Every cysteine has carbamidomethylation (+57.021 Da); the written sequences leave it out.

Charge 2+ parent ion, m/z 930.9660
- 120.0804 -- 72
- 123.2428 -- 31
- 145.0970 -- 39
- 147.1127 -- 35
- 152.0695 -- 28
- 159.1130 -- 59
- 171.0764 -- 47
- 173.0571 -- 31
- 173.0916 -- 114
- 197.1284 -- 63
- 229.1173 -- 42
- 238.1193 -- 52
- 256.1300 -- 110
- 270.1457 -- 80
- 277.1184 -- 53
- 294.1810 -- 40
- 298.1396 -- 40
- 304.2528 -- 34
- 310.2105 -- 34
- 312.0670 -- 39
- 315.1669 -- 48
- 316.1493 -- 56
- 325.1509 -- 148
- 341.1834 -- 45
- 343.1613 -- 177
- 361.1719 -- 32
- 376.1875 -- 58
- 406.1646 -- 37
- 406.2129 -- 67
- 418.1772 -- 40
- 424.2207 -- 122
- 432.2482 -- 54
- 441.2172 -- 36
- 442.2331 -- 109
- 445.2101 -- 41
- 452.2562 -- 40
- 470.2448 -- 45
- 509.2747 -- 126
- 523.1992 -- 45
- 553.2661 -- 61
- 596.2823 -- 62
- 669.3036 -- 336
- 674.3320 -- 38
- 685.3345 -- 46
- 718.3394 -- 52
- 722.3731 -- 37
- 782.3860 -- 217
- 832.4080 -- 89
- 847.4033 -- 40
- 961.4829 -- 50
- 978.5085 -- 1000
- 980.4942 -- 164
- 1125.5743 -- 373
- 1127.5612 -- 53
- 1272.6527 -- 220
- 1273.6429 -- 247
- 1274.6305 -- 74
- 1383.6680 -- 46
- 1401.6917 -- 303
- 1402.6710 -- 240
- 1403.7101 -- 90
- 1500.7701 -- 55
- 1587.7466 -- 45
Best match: ATTSVEFFPVICGSAFK
Est. probability: 0.99
Modified residues: only the fixed ones; Elemental formula: C86H129N19O25S; Monoisotopic mass: 1859.9128 Da; Precursor mass error: +2.5 ppm; Matched intensity: 63%; Cleavages seen: 12 of 16
Fragment matches: y1 +K = 147.1127, y2 +F = 294.1810, y4 +SA = 452.2562, y5 +G = 509.2747, y6 +C = 669.3036, y7 +I = 782.3860, y9 +PV = 978.5085, y10 +F = 1125.5743, y11 +F = 1272.6527, y12 +E = 1401.6917, y13 +V = 1500.7701, b2 +AT = 173.0916, b4 +TS = 361.1719, y9-NH3 = 961.4829, y12-H2O = 1383.6680, b3-H2O = 256.1300, b4-H2O = 343.1613, b5-H2O = 442.2331, b7-H2O = 718.3394, a2 = 145.0970, int. PV = 197.1284, int. VE = 229.1173, int. EF = 277.1184, int. SVE-H2O = 298.1396, int. PVI = 310.2105, int. SVE = 316.1493, int. VEF = 376.1875, int. ICGS = 418.1772, int. PVIC = 470.2448, imm(F) = 120.0804

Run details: Protein cleavage by trypsin. Run on Q Exactive HF, fragmented with HCD.